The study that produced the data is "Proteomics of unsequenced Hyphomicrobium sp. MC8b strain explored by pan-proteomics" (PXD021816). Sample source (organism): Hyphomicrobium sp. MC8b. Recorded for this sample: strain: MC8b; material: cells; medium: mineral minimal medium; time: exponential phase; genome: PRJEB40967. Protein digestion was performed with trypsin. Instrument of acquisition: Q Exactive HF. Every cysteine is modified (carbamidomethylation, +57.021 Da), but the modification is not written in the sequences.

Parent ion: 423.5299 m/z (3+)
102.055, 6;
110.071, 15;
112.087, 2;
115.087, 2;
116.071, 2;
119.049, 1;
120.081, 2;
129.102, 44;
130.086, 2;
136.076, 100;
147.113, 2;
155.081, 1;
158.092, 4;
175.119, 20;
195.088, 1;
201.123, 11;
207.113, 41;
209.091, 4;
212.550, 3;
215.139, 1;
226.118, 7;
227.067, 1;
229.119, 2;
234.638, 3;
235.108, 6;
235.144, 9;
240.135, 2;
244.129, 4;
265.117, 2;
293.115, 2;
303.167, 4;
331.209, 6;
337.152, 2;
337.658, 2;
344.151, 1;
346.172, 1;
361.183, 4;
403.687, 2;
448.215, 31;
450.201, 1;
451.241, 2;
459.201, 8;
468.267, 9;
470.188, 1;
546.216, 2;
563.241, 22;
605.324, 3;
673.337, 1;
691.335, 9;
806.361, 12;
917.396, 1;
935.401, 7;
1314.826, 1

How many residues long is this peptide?
11 amino acid residues.

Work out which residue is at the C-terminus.
R = arginine.

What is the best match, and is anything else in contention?
AYVEDKDSGER
Confidence in the match: very high

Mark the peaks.
  175.119 y(1)
  361.183 y(3)
  448.215 y(4)
  563.241 y(5)
  691.335 y(6)
  346.172 y(6) 2+
  806.361 y(7)
  403.687 y(7) 2+
  935.401 y(8)
  235.108 b(2)
  158.092 y(1)-NH3
  546.216 y(5)-NH3
  337.658 y(6)-NH3 2+
  917.396 y(8)-H2O
  459.201 y(8)-H2O 2+
  207.113 a(2)
  201.123 int VE-CO
  229.119 int VE
  244.129 int DK
  102.055 immonium E
  112.087 immonium R-NH3
  136.076 immonium Y

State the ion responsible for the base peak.
Peak m/z 136.076 -> immonium Y: the immonium ion of tyrosine.